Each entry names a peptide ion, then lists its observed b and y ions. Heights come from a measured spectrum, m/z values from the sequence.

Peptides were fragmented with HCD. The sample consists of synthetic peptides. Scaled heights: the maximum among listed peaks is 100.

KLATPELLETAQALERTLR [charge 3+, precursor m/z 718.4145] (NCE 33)
175.12[44] (y1)
242.19[9] (b2)
273.18[2] (y4^2)
288.20[9] (y2)
313.22[6] (b3)
414.27[10] (b4)
545.35[2] (y4)
579.83[7] (y10^2)
644.35[6] (y11^2)
674.39[35] (y5)
700.90[7] (y12^2)
757.44[11] (y13^2)
821.96[4] (y14^2)
870.49[100] (y15^2)
921.01[24] (y16^2)
956.53[70] (y17^2)
1013.07[31] (y18^2)

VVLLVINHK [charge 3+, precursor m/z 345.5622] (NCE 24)
147.11[3] (y1)
199.14[27] (b2)
256.15[3] (y4^2)
284.17[11] (y2)
305.69[10] (y5^2)
312.23[13] (b3)
362.23[26] (y6^2)
398.21[20] (y3)
418.77[47] (y7^2)
425.31[8] (b4)
468.31[22] (y8^2)
511.30[48] (y4)
524.38[1] (b5)
610.37[100] (y5)
723.45[56] (y6)
836.54[5] (y7)

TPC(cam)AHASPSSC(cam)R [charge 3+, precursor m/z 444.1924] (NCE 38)
175.12[15] (y1)
199.11[6] (b2)
284.12[21] (b5^2)
303.64[24] (y5^2)
422.18[20] (y3)
451.20[11] (y8^2)
509.21[62] (y4)
566.73[10] (y10^2)
567.23[14] (b5)
606.27[100] (y5)
615.26[8] (y11^2)
693.30[54] (y6)
764.34[47] (y7)
901.39[14] (y8)
972.43[7] (y9)